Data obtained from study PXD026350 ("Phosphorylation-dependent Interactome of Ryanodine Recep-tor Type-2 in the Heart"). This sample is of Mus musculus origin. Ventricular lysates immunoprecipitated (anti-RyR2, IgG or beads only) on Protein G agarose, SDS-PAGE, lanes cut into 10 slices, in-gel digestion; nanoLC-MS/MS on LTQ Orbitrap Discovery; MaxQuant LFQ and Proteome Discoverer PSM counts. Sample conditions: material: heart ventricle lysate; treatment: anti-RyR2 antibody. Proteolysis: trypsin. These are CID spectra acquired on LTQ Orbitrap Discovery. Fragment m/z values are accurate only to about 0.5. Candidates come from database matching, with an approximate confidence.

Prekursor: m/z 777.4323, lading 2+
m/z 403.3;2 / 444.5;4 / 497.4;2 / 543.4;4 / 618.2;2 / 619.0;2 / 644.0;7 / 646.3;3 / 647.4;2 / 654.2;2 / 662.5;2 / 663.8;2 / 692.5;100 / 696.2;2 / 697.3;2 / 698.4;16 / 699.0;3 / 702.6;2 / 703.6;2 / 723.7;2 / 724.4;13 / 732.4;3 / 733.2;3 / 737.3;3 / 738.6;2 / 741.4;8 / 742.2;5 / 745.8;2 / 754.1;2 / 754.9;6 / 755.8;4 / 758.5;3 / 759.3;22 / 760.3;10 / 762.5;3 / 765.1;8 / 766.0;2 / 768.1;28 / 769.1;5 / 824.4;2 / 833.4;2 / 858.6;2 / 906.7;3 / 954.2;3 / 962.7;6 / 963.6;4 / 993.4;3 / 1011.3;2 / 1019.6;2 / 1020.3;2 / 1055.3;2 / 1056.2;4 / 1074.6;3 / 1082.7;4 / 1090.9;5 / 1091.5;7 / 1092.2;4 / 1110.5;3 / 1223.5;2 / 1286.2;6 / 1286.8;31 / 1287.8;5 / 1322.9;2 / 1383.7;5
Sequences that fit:
#1 (+57.02)-IPPDSETTLVLVGR, 90%
Modifications: carbamidomethylation on the N-terminus | Elemental formula: C68H116N18O23 | Share of listed intensity explained: 49% | Bonds covered: 7 of 13 | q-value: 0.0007 | Protein match: Band 3 anion transport protein (Slc4a1, P04919) | Location: 233-246 | Organism: Mus musculus | Precursor neutral mass: 1552.850 Da | Residues whose order the peaks leave open: P3-D4, S5-E6, T7-L9, L11-V12, G13-R14
Fragment annotation: 444.5 y4, 543.4 y5, 858.6 y8, 1074.6 y10, 1286.8 y12, 644.0 y12^2, 1383.7 y13, 692.5 y13^2, 1110.5 b10, 1322.9 b12, 993.4 b9-H2O, 1082.7 a10, 768.1 precursor-H2O^2, 1287.8 y12 M+1